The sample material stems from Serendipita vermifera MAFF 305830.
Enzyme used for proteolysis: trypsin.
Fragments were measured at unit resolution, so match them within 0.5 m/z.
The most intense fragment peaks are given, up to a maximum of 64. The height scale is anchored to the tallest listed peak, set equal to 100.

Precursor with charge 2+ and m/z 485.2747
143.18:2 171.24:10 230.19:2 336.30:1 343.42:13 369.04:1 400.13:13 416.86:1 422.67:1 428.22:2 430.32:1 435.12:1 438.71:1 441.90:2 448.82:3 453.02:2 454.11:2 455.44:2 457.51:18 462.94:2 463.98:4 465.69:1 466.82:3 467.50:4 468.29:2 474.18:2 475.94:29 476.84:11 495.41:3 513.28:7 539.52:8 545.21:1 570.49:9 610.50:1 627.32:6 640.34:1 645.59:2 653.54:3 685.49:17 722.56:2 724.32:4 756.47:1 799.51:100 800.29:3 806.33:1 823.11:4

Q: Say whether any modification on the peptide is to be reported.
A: Nope.

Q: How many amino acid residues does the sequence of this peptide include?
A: A total of 9 residues.

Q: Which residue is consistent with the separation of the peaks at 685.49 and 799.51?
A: A difference of 114.02 is observed; it matches asparagine (N), residue mass 114.04.

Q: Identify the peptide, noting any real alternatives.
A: AVNDINPVK
ID confidence: 99%

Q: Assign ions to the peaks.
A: y4 (457.51) | y5 (570.49) | y6 (685.49) | y7 (799.51) | b2 (171.24) | b4 (400.13) | b5 (513.28) | b6 (627.32) | b7 (724.32) | b5-H2O (495.41) | y3 or y6++ (343.42)

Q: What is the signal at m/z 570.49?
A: m/z 570.49 is labelled y5, which refers to the last 5 residues (INPVK), charge 1+.

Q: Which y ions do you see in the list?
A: y4, y5, y6 and y7.

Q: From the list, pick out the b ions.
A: b2, b4, b5, b6 and b7.